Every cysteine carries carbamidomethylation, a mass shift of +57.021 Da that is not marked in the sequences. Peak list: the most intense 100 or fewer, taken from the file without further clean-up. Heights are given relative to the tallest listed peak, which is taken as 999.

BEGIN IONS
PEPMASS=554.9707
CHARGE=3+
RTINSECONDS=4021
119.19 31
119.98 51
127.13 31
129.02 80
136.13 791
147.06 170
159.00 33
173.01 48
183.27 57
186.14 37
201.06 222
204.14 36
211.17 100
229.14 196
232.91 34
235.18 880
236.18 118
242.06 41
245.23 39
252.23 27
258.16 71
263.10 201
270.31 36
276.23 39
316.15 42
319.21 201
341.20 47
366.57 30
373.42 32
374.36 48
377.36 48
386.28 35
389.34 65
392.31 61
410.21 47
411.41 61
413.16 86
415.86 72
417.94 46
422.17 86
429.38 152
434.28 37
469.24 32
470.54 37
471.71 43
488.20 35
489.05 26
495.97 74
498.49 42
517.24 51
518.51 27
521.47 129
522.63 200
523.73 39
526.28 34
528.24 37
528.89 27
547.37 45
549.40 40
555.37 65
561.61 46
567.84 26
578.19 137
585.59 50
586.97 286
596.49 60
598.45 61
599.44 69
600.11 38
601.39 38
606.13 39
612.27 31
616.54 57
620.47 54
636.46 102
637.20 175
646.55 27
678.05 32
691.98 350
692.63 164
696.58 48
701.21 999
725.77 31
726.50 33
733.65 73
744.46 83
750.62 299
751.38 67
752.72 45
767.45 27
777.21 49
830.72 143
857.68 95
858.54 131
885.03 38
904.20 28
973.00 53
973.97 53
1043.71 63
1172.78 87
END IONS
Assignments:
- imm(Y), 136.13
- y1+, 147.06
- a2+, 235.18
- b2+, 263.10
- y2+, 276.23
- y3+, 389.34
- b3+, 392.31
- y7++, 429.38
- y4+, 488.20
- y9++, 522.63
- y10++, 586.97
- y5+, 616.54
- b5+, 620.47
- y11++, 636.46
- y12-H2O++, 691.98
- y12++, 701.21
- y6-H2O+, 726.50
- y6+, 744.46
- y13++, 750.62
- y7+, 857.68
- y9+, 1043.71
- y10+, 1172.78
Match: YVEVEADLKQVLEK (very strong)
Elemental formula: C75H123N17O25
Intensity explained: 52%
Backbone bonds with an ion: 12 of 13
Observed mass: 1661.890 Da
Order not fixed by the main ion series: A6-D7

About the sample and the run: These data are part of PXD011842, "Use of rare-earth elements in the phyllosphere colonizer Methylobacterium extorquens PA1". The sample derives from Methylorubrum extorquens PA1. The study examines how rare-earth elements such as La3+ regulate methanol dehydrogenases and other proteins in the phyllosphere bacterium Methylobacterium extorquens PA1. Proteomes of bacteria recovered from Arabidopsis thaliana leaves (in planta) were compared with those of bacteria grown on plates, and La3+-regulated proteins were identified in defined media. Conditions of this sample: strain: PA1; material: bacterial cells. The protease used was trypsin. Recorded with HCD fragmentation (instrument: Orbitrap Fusion). Fragment m/z values are accurate only to about 0.5.